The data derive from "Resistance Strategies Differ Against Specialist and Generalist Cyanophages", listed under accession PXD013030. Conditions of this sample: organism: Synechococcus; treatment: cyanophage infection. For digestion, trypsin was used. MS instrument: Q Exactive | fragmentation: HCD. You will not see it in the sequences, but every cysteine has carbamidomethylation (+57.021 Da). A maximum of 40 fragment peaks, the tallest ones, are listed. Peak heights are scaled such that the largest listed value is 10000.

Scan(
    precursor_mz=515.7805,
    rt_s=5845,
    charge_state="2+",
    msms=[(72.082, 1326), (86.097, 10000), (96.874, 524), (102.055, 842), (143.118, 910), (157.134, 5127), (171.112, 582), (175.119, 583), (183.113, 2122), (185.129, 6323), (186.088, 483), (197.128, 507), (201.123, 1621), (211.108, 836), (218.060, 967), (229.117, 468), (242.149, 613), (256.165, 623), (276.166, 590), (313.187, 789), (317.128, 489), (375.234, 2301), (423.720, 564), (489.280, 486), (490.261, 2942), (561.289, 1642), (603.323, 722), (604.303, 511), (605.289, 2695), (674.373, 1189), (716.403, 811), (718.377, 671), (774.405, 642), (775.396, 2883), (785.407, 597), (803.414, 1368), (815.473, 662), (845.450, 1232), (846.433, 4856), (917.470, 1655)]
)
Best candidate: LAAGLDN[Deamidated]VTR (near certain, 98%)
Modified residues: deamidation on N7; Monoisotopic mass: 1029.5455 Da; Mass error: +0.9 ppm; Backbone bonds with an ion: 9 of 9; Residues whose order the peaks leave open: none
Peak identities: imm V (72.082); imm L/I (86.097); internal-GL-CO (143.118); a2 (157.134); internal-GL (171.112); y1 (175.119); internal-VT-H2O (183.113); b2 (185.129); internal-VT (201.123); internal-LD (229.117); internal-AGL (242.149); b3 (256.165); y2 (276.166); b4 (313.187); y3 (375.234); y8++ (423.720); y4 (490.261); y5 (605.289); y6 (718.377); y7 (775.396); y8 (846.433); y9 (917.470)